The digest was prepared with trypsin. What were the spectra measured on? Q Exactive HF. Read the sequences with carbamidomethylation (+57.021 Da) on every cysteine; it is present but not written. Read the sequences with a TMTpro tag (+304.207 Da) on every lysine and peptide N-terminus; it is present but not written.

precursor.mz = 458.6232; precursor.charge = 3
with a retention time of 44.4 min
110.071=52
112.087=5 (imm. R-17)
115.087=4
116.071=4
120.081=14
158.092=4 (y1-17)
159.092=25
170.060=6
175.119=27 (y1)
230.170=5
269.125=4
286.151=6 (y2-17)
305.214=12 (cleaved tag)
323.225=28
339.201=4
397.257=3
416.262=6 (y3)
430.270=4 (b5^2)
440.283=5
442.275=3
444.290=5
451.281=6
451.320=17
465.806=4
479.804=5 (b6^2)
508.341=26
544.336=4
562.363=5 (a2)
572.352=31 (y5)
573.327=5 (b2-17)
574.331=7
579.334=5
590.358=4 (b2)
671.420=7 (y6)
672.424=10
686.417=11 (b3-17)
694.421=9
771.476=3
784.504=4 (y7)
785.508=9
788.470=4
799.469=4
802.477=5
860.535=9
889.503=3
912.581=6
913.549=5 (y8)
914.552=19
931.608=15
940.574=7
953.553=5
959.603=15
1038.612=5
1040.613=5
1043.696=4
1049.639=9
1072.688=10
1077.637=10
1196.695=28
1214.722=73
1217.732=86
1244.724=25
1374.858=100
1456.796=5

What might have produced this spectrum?
RELVGVLQR (prob. 99%)

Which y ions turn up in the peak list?
y1, y3, y5, y6, y7 and y8.

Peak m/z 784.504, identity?
That's y7 at m/z 784.504, in other words the last 7 residues (LVGVLQR), charge 1+.